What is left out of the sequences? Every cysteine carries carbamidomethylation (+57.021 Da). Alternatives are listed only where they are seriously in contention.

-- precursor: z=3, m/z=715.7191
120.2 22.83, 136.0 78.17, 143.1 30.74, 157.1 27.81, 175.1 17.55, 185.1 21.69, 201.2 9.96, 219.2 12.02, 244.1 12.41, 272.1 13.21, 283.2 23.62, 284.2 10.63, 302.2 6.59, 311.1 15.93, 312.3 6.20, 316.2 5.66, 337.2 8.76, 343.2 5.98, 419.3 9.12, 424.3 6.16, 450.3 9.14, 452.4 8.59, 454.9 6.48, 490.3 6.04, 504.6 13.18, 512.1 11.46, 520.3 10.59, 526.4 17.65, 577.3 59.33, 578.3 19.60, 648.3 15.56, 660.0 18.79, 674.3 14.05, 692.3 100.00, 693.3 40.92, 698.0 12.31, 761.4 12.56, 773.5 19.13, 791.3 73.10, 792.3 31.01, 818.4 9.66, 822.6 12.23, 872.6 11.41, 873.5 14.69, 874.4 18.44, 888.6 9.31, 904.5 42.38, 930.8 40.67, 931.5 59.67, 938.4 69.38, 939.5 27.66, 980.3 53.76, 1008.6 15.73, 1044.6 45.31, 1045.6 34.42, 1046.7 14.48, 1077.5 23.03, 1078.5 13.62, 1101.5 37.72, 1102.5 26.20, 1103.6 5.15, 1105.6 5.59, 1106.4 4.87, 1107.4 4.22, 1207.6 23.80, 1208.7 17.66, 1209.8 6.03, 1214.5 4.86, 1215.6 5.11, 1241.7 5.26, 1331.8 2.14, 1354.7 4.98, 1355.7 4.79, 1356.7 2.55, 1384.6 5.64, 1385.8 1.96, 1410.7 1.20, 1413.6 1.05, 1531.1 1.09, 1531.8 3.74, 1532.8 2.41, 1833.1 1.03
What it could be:
  GITVDKFGLIYFVDGTMIR	confident
Modified residues: none
Error: +0.7 ppm
Matched intensity: 61%
Cleavages seen: 13 of 18
From protein: Teneurin-4 (Tenm4, Q3UHK6)
Position in protein: 1354-1372
Species: Mus musculus
Precursor neutral mass: 2144.135 Da
Residues whose order the peaks leave open: G1-T3, V4-K6, M17-I18
Fragment assignments: 175.1 y(1) +R, 419.3 y(3) +MI, 520.3 y(4) +T, 577.3 y(5) +G, 692.3 y(6) +D, 791.3 y(7) +V, 938.4 y(8) +F, 1101.5 y(9) +Y, 1214.5 y(10) +I, 1384.6 y(12) +GL, 1531.8 y(13) +F, 272.1 b(3) +GIT, 761.4 b(7), 818.4 b(8) +G, 931.5 b(9) +L, 1207.6 b(11) +IY, 1354.7 b(12) +F, 157.1 y(1)-H2O, 674.3 y(6)-H2O, 773.5 y(7)-H2O, 143.1 a(2), 244.1 a(3), 343.2 a(4), 1044.6 b(10) or y(18)++, 120.2 Imm-F, 136.0 Imm-Y, 578.3 y(5) 13C, 693.3 y(6) 13C, 792.3 y(7) 13C, 939.5 y(8) 13C, 1102.5 y(9) 13C, 1208.7 b(11) 13C, 1355.7 b(12) 13C, 1385.8 y(12) 13C, 1532.8 y(13) 13C

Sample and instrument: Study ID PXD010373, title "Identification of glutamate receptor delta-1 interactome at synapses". Source organism: Mus musculus. Conditions of this sample: strain: Swiss; material: brain synaptic membrane fraction; time: postnatal day 15; extract: immunoprecipitation, on-bead tryptic digest. Digestion protease: trypsin. The measurements used Orbitrap Fusion Lumos as the mass spectrometer and HCD for fragmentation. Low-resolution MS/MS; allow 0.5 m/z on fragment masses.